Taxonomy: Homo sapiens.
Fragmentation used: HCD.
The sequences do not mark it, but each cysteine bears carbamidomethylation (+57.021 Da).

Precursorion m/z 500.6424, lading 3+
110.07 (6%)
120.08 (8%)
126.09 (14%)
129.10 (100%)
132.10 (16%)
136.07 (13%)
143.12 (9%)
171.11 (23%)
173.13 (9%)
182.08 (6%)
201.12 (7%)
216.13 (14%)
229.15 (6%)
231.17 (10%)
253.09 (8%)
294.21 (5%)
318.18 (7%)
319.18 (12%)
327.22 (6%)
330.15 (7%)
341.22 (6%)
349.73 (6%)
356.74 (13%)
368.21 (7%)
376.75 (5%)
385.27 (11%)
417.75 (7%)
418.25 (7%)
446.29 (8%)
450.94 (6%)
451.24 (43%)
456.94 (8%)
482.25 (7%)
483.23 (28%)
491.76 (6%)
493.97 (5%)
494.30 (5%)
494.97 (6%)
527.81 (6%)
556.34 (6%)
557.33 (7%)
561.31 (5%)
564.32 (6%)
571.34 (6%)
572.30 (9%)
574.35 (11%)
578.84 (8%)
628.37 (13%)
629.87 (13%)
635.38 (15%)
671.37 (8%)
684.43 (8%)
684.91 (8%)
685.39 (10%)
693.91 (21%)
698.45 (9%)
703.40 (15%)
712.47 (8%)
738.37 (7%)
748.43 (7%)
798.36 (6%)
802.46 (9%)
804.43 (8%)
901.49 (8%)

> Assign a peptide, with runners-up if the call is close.
#1 IKKTVQVEQSKVL: almost certain, 99%

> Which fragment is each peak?
y1 (132.10) | y2 (231.17) | b6-17^2+ (341.22) | b6^2+ (349.73) | y4 (446.29) | p-17^3+ (494.97) | b9^2+ (527.81) | y5-18 (556.34) | y5-17 (557.33) | b10^2+ (571.34) | y5 (574.35) | y11^2+ (629.87) | b11^2+ (635.38) | b12^2+ (684.91) | y6-18 (685.39) | y12^2+ (693.91) | b6 (698.45) | y6 (703.40) | y7 (802.46)

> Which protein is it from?
Septin-7 (SEPTIN7, Q16181), residues 87 to 99.